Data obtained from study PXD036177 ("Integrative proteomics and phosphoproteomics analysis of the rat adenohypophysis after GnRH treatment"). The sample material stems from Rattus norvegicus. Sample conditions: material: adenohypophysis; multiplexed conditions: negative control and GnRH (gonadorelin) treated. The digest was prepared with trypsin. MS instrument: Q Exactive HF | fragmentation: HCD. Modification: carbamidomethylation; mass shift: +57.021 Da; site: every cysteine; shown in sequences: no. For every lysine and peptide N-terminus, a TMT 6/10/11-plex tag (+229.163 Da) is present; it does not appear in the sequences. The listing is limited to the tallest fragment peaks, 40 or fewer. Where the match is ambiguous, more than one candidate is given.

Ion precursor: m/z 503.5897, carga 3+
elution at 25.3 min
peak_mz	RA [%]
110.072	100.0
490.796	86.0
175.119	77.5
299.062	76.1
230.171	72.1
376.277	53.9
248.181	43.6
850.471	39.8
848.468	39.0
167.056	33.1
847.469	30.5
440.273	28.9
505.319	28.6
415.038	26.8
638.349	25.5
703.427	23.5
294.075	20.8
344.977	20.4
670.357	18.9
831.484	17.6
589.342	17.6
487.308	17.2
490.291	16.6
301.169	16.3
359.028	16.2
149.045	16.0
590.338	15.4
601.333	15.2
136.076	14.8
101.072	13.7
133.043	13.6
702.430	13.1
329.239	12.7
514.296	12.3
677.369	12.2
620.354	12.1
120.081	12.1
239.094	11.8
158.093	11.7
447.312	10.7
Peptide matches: {"FFNHPESM[Oxidation]VR": "60%", "something else": "40%"}
Ions assigned: {"110.072": "imm(H)", "175.119": "y1", "230.171": "whole tag", "638.349": "b3", "670.357": "y6-CH4SO", "120.081": "imm(F)", "158.093": "y1-NH3"}